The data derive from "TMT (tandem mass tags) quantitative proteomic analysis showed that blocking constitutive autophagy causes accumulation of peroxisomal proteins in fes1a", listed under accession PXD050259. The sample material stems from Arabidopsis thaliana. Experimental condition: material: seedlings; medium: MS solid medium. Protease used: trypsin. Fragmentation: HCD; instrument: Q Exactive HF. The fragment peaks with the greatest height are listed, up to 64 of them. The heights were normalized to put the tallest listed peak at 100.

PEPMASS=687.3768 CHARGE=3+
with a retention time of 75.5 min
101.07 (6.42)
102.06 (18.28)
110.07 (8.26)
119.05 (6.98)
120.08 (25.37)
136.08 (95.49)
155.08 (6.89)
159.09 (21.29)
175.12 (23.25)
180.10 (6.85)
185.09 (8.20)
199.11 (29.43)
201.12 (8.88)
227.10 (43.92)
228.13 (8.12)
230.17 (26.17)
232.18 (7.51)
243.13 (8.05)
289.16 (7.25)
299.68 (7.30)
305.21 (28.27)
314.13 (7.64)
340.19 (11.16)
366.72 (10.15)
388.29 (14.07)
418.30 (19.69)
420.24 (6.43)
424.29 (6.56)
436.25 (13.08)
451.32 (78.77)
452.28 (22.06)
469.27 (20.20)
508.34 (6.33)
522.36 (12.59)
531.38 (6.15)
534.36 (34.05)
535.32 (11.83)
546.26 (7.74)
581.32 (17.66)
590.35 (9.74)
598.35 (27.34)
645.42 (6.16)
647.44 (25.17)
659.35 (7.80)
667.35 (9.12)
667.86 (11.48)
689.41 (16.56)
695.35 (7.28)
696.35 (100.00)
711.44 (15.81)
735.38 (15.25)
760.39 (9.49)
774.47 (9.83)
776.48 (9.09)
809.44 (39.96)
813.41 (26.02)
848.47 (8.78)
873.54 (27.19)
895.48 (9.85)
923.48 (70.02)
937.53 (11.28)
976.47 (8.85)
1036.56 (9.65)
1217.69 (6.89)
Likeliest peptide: [+304.2071]-FEDLNLSPELM[+15.9949]K[+304.2071]
Confidence: confident, 99%
Modifications: a TMTpro tag on the N-terminus, oxidation on M11 and a TMTpro tag on K12
Molecular formula: C80[13C]14H152N16[15N]4O28S
Calculated mass: 2059.1157 Da
Intensity explained: 52%
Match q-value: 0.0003
Stretches of unproven order: P8-E9
Fragment ions:
- 451.32: y1+ +K[+304.2071]
- 598.35: y2+ +M[+15.9949]
- 299.68: y2++
- 711.44: y3+ +L
- 937.53: y5+ +PE
- 469.27: y5++
- 452.28: b1+ +[+304.2071]-F
- 581.32: b2+ +E
- 696.35: b3+ +D
- 809.44: b4+ +L
- 923.48: b5+ +N
- 1036.56: b6+ +L
- 534.36: y2-CH4SO+
- 647.44: y3-CH4SO+
- 776.48: y4-CH4SO+
- 873.54: y5-CH4SO+
- 424.29: a1+
- 895.48: a5+
- 314.13: int. SPE
- 340.19: int. PEL
- 102.06: imm. E
- 120.08: imm. F
- 305.21: intact tag